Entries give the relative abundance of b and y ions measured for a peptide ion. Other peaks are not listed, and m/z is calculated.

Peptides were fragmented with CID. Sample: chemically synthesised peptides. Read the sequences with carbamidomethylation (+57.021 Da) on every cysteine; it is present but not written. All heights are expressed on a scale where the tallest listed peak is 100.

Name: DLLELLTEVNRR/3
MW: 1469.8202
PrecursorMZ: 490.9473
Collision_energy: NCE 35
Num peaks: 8
229.118 11 b2
342.202 3 b3
387.714 2 y6^2
444.257 5 y7^2
471.245 2 b4
500.799 6 y8^2
565.320 21 y9^2
621.862 100 y10^2

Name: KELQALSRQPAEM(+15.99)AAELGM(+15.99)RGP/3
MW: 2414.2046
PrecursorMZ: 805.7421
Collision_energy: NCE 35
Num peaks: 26
527.804 18 b9^2
533.250 45 y5
646.334 36 y6
676.370 55 b12^2
681.313 27 y13^2
683.409 18 b6
745.342 18 y14^2
749.888 36 b13^2
770.441 45 b7
775.377 55 y7
820.925 27 b15^2
823.393 18 y15^2
846.414 36 y8
866.909 55 y16^2
885.446 55 b16^2
917.451 18 y9
923.451 64 y17^2
926.542 45 b8
941.988 55 b17^2
958.969 82 y18^2
970.499 9 b18^2
1022.999 55 y19^2
1054.600 27 b9
1064.486 18 y10
1079.541 100 y20^2
1144.062 100 y21^2

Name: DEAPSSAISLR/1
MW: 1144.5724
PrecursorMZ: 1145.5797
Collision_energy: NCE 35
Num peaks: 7
559.356 1 y5
646.388 1 y6
658.268 1 b7
771.352 1 b8
830.473 7 y8
901.510 58 y9
1030.553 100 y10